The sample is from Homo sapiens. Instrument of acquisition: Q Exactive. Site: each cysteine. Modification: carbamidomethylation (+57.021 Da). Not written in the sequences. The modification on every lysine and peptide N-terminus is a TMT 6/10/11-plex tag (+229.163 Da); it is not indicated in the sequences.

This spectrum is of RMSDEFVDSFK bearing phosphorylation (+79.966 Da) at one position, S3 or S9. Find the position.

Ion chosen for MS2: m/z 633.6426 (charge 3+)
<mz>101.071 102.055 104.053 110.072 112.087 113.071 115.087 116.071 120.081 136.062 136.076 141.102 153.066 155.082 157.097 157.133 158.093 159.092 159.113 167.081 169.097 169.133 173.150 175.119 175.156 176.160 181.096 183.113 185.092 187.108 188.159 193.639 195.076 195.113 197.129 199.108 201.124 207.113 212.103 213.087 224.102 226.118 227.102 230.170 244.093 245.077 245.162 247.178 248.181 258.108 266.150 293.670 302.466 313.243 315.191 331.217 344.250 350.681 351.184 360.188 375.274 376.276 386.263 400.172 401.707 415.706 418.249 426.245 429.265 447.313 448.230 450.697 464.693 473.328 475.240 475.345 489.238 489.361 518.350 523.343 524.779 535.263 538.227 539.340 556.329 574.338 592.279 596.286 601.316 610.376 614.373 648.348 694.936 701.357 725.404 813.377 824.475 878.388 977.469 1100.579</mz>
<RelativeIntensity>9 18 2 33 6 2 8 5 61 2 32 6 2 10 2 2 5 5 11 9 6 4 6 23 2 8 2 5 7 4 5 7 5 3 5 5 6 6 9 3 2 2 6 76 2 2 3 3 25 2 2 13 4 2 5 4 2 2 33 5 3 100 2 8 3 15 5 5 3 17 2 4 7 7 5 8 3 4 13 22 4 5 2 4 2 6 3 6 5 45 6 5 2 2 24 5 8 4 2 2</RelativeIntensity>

Putting the modification on S3 matches y3 at 610.376, y4 at 725.404 and y5 at 824.475; putting it on S9 does not. Position of the modification: S3. Written out: RMS[+79.9663]DEFVDSFK.

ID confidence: 0.99
What each peak is: 102.055 imm. E, 104.053 imm. M, 112.087 imm. R-NH3, 120.081 imm. F, 193.639 b1++, 230.170 whole tag, 293.670 b3-H3PO4++, 351.184 b4-H3PO4++, 376.276 y1, 400.172 b4++, 415.706 b5-H3PO4++, 464.693 b5++, 489.238 b6-H3PO4++, 523.343 y2, 538.227 b6++, 596.286 b8-H3PO4++, 610.376 y3, 701.357 b4-H3PO4, 725.404 y4, 824.475 y5, 977.469 b6-H3PO4, 1100.579 y7